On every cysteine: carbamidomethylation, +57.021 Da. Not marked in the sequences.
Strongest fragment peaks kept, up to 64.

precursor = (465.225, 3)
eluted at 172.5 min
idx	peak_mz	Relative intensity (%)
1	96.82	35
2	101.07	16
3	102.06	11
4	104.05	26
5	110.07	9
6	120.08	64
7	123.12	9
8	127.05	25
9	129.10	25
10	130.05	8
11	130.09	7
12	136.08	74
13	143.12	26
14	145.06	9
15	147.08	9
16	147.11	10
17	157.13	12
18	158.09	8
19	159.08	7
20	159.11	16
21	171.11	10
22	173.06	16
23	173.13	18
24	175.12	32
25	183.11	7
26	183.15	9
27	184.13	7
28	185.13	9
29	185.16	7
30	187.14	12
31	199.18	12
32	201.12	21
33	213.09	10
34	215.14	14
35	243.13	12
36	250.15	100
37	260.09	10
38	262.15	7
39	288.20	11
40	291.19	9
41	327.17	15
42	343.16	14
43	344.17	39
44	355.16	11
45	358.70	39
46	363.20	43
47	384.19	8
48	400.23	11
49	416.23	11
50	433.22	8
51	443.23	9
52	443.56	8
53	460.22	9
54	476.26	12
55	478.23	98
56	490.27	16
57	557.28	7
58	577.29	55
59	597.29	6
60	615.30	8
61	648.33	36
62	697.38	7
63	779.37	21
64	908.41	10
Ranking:
1) GDSLLEMAVDTSR: 0.99
Modifications: none | Formula: C56H96N16O23S | Share of listed intensity explained: 34% | Bond coverage: 10 of 12 | Neutral mass: 1392.653 Da | Order taken from the database: G1-D2
Annotation:
175.12  y1
262.15  y2
363.20  y3
478.23  y4
577.29  y5
648.33  y6
779.37  y7
908.41  y8
173.06  b2
260.09  b3
615.30  b6
158.09  y1-NH3
460.22  y4-H2O
355.16  b4-H2O
597.29  b6-H2O
145.06  a2
102.06  imm E
104.05  imm M

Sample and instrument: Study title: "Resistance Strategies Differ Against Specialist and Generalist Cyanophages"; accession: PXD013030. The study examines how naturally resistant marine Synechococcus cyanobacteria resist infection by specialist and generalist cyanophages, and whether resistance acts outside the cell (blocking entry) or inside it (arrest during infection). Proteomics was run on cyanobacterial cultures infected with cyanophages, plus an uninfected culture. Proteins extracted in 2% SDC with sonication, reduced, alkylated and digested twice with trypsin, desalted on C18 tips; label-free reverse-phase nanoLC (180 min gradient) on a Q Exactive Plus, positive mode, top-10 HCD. Conditions of this sample: organism: Synechococcus; treatment: uninfected. Proteins were cut into peptides with trypsin. Ions fragmented via HCD.